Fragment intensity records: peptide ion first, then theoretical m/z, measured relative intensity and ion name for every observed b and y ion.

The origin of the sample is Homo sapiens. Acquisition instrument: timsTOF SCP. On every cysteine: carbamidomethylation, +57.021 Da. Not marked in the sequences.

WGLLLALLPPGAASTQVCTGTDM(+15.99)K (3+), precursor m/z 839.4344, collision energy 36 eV
657.787; 77 <y12^2>
668.292; 100 <y6>
818.869; 98 <y16^2>
828.323; 22 <y7>
880.565; 58 <b8>

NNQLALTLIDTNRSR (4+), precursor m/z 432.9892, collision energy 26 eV
317.175; 55 <y5^2>
357.152; 49 <b3>
374.688; 41 <y6^2>
431.230; 47 <y7^2>
470.236; 78 <b4>
487.773; 56 <y8^2>
538.296; 100 <y9^2>
541.273; 27 <b5>
594.838; 51 <y10^2>
633.343; 7 <y5>
861.454; 44 <y7>
974.538; 31 <y8>

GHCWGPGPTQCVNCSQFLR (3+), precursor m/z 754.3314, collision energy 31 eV
288.203; 22 <y2>
405.700; 68 <y6^2>
435.271; 47 <y3>
462.721; 36 <y7^2>
475.701; 42 <b9^2>
512.256; 41 <y8^2>
539.730; 100 <b10^2>
541.198; 25 <b4>
563.330; 11 <y4>
598.219; 21 <b5>
619.745; 7 <b11^2>
650.362; 48 <y5>
656.300; 59 <y10^2>
669.279; 45 <b12^2>
695.272; 29 <b6>
752.293; 15 <b7>
755.350; 30 <y12^2>
806.316; 30 <b14^2>
810.393; 23 <y6>
832.388; 37 <y14^2>
849.832; 57 <b15^2>
913.861; 48 <b16^2>
924.436; 61 <y7>
950.394; 30 <b9>
1023.504; 26 <y8>
1183.535; 15 <y9>
1238.483; 24 <b11>
1311.593; 13 <y10>
1337.551; 13 <b12>

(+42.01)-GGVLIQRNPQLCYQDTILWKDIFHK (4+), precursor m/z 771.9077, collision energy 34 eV
284.172; 68 <y2>
394.227; 91 <y6^2>
431.240; 32 <y3>
487.266; 34 <y7^2>
543.808; 64 <y8^2>
544.324; 69 <y4>
600.350; 19 <y9^2>
650.874; 39 <y10^2>
659.351; 79 <y5>
708.388; 24 <y11^2>
772.417; 59 <y12^2>
787.446; 28 <y6>
853.949; 90 <y13^2>
933.964; 100 <y14^2>
973.525; 39 <y7>
990.506; 43 <y15^2>
1054.535; 36 <y16^2>
1086.609; 31 <y8>
1103.062; 41 <y17^2>
1199.693; 32 <y9>

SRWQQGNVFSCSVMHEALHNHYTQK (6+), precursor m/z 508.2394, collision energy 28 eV
215.613; 37 <b3^2>
244.140; 41 <b2>
275.171; 23 <y2>
279.643; 21 <b4^2>
338.674; 22 <y5^2>
372.183; 45 <b6^2>
376.219; 37 <y3>
395.696; 27 <y6^2>
429.204; 50 <b7^2>
430.220; 56 <b3>
464.225; 29 <y7^2>
478.738; 53 <b8^2>
520.767; 28 <y8^2>
539.282; 21 <y4>
552.273; 18 <b9^2>
556.286; 17 <y9^2>
558.278; 91 <b4>
620.807; 57 <y10^2>
676.341; 38 <y5>
686.337; 55 <b5>
689.337; 100 <y11^2>
719.320; 19 <b12^2>
743.358; 65 <b6>
754.857; 34 <y12^2>
790.384; 34 <y6>
804.391; 44 <y13^2>
834.375; 17 <b14^2>
847.907; 56 <y14^2>
857.401; 98 <b7>
927.443; 10 <y7>
927.922; 23 <y15^2>
956.470; 16 <b8>
967.425; 2 <b16^2>
971.438; 11 <y16^2>
1040.527; 13 <y8>
1094.507; 6 <y18^2>
1111.564; 18 <y9>
1190.570; 6 <b10>
1240.607; 2 <y10>
1377.666; 7 <y11>

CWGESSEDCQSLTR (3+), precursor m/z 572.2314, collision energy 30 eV
276.167; 43 <y2>
347.117; 31 <b2>
382.690; 15 <y6^2>
389.251; 27 <y3>
404.139; 20 <b3>
440.203; 28 <y7^2>
476.283; 100 <y4>
533.181; 62 <b4>
604.341; 87 <y5>
620.213; 27 <b5>
707.245; 15 <b6>
764.372; 33 <y6>
836.288; 13 <b7>
879.399; 23 <y7>
951.315; 8 <b8>
1008.441; 10 <y8>
1111.346; 5 <b9>

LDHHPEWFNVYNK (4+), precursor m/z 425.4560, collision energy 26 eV
261.156; 45 <y2>
366.177; 7 <b3>
424.219; 100 <y3>
458.209; 71 <b7^2>
503.236; 33 <b4>
531.743; 51 <b8^2>
667.320; 7 <y10^2>
729.331; 51 <b6>
915.411; 24 <b7>